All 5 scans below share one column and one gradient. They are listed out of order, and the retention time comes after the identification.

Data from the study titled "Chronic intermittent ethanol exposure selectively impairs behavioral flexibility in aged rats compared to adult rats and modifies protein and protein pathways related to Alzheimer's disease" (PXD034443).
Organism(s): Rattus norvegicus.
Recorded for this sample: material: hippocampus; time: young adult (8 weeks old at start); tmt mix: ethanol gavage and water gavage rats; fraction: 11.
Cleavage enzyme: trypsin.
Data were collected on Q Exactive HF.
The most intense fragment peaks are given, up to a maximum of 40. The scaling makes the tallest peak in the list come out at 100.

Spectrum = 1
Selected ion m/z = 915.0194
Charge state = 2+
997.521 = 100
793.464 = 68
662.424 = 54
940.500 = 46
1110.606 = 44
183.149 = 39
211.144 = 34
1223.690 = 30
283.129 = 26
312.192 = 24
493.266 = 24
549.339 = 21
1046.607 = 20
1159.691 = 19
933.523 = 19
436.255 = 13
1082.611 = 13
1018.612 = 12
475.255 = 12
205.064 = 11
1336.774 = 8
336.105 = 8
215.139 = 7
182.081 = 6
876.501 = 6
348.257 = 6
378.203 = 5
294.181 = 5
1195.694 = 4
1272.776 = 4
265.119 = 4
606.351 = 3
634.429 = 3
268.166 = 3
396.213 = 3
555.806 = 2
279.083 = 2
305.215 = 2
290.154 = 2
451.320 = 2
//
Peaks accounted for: 182.081: y1; 283.129: y2; 396.213: y3; 493.266: y4; 606.351: y5; 436.255: b1; 549.339: b2; 662.424: b3; 793.464: b4; 940.500: b5; 997.521: b6; 1110.606: b7; 1223.690: b8; 1336.774: b9; 265.119: y2-H2O; 378.203: y3-H2O; 475.255: y4-H2O; 876.501: b5-CH4SO; 933.523: b6-CH4SO; 1046.607: b7-CH4SO; 1159.691: b8-CH4SO; 1272.776: b9-CH4SO; 634.429: a3; 1082.611: a7; 1195.694: a8; 183.149: int LP-CO; 205.064: int M(+15.99)G; 211.144: int LP; 215.139: int LT; 279.083: int MM(+15.99); 294.181: int PLT-H2O; 312.192: int PLT; 336.105: int MM(+15.99)G; 305.215: tag ion
Likeliest peptide: (+304.21)-MLLMM(+15.99)GLLLPLTY (very likely, 95%)
Eluted at 108.7 min

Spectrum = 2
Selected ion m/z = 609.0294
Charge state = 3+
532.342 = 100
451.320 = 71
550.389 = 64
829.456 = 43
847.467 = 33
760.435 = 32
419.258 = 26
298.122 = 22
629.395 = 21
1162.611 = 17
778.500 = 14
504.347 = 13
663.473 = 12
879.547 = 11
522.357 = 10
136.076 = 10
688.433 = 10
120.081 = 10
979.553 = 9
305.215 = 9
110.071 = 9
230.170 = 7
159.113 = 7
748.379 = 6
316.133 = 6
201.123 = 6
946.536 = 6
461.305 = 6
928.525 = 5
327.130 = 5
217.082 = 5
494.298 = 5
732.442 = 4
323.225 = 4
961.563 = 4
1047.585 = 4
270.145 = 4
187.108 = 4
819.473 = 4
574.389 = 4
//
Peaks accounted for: 451.320: y1; 550.389: y2; 663.473: y3; 778.500: y4; 879.547: y5; 419.258: b1; 532.342: b2; 629.395: b3; 760.435: b4; 847.467: b5; 946.536: b6; 1047.585: b7; 1162.611: b8; 829.456: b5-H2O; 928.525: b6-H2O; 504.347: a2; 732.442: a4; 819.473: a5; 159.113: int SV-CO; 187.108: int SV; 201.123: int VT; 217.082: int TD; 298.122: int PMS-H2O; 316.133: int PMS; 305.215: tag ion
Likeliest peptide: (+304.21)-NIPMSVTDIVK(+304.21) (near certain, 99%)
Eluted at 83.7 min

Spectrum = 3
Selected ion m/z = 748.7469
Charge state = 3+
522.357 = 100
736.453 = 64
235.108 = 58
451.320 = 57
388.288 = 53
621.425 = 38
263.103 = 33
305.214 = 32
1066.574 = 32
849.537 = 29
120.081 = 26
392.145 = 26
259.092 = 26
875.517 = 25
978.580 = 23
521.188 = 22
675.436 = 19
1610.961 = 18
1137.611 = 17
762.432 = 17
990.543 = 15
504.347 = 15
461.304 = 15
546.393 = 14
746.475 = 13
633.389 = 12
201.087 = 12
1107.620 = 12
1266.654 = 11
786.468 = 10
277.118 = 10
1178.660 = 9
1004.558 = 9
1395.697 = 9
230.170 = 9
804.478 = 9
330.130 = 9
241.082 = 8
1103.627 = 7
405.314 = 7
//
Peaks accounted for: 451.320: y1; 522.357: y2; 621.425: y3; 736.453: y4; 849.537: y5; 978.580: y6; 1107.620: y7; 1178.660: y8; 1610.961: y9; 263.103: b2; 392.145: b3; 521.188: b4; 1066.574: b6; 1137.611: b7; 1266.654: b8; 1395.697: b9; 504.347: y2-H2O; 235.108: a2; 201.087: int AE; 241.082: int EE-H2O; 259.092: int EE; 277.118: int FE; 330.130: int AEE; 546.393: int LK(+304.21); 633.389: int K(+304.21)AE; 675.436: int ELK(+304.21); 746.475: int ELK(+304.21)A; 762.432: int K(+304.21)AEE; 804.478: int EELK(+304.21); 120.081: imm. F; 305.214: tag ion
Likeliest peptide: DFEELK(+304.21)AEEIDVAK(+304.21) (near certain, 99%)
Eluted at 74.7 min

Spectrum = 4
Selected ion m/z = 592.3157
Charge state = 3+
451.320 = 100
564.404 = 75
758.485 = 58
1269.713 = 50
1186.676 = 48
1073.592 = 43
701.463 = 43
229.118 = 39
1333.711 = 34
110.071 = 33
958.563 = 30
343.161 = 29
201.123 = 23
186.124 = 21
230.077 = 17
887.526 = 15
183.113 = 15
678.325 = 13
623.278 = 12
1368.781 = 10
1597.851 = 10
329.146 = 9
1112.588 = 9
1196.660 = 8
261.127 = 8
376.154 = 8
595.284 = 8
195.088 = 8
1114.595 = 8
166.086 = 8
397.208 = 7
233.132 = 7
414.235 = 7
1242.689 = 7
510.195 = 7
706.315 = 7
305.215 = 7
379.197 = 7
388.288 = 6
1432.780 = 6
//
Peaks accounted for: 451.320: y1; 564.404: y2; 701.463: y3; 758.485: y4; 887.526: y5; 958.563: y6; 1073.592: y7; 1186.676: y8; 1333.711: y9; 1432.780: y10; 229.118: b2; 343.161: b3; 1269.713: y9-CH4SO; 1368.781: y10-CH4SO; 1597.851: y12-CH4SO; 201.123: a2; 195.088: int GH; 230.077: int DN; 233.132: int M(+15.99)L-CO; 261.127: int M(+15.99)L; 329.146: int DNV; 376.154: int M(+15.99)LD; 110.071: imm. H; 305.215: tag ion
Likeliest peptide: LDNVM(+15.99)LDAEGHIK(+304.21) (near certain, 99%)
Eluted at 49.3 min

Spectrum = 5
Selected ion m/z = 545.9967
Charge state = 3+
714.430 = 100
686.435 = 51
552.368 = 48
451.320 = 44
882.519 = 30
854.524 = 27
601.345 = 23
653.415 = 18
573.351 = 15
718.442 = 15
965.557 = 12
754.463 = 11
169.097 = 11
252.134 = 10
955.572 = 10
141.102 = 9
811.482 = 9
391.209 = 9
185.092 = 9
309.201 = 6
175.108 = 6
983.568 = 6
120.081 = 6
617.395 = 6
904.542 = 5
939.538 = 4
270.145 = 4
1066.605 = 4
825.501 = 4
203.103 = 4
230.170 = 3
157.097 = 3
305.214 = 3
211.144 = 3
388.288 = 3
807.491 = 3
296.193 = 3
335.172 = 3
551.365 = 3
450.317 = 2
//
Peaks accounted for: 451.320: y1; 552.368: y2; 653.415: y3; 754.463: y4; 825.501: y5; 391.209: b3; 601.345: b5; 714.430: b6; 811.482: b7; 882.519: b8; 983.568: b9; 807.491: y5-H2O; 904.542: y6-H2O; 965.557: b9-H2O; 1066.605: b10-H2O; 573.351: a5; 686.435: a6; 854.524: a8; 955.572: a9; 141.102: int PA-CO; 169.097: int PA; 175.108: int TT-CO; 185.092: int TT-H2O; 203.103: int TT; 211.144: int PL; 252.134: int PAT-H2O; 270.145: int PAT; 120.081: imm. F; 305.214: tag ion
Likeliest peptide: FSRPLLPATTTK(+304.21) (near certain, 99%)
Eluted at 48.6 min